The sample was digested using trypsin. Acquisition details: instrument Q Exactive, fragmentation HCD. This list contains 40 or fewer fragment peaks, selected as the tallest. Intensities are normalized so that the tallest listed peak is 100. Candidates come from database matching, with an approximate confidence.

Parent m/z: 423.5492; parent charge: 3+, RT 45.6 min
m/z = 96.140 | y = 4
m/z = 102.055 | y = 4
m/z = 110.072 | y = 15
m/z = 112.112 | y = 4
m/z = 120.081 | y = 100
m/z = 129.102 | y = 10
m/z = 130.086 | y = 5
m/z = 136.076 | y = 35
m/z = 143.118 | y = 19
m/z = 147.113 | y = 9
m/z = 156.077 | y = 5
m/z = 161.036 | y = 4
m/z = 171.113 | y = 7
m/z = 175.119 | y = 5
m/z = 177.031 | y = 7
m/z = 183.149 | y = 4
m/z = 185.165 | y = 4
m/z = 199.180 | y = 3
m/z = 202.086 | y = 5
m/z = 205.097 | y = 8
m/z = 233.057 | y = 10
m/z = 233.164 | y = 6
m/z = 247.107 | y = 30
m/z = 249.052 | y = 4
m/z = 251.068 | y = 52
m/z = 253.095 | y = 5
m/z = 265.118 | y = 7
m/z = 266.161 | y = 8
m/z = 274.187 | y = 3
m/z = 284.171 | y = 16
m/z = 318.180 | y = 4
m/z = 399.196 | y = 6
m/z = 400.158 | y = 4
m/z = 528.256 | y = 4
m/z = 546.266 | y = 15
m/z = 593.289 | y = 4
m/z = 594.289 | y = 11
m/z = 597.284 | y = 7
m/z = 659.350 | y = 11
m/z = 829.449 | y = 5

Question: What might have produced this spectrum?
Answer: EYFGLLFDHK
Chance of being right: 99%

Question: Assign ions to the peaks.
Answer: 120.081: immonium F | 136.076: immonium Y | 143.118: int GL-CO | 284.171: y2 | 110.072: immonium H | 546.266: y4 | 659.350: y5 | 129.102: y1-H2O | 147.113: y1 | 205.097: int FG | 266.161: y2-H2O | 265.118: a2 | 171.113: int GL | 399.196: y3 | 130.086: y1-NH3 | 829.449: y7 | 253.095: int DH | 318.180: int FGL | 528.256: y4-H2O | 400.158: int FDH | 102.055: a1

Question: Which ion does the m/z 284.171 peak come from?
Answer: The ion y2 gives the peak at m/z 284.171; it corresponds to the last 2 residues (HK), charge 1+.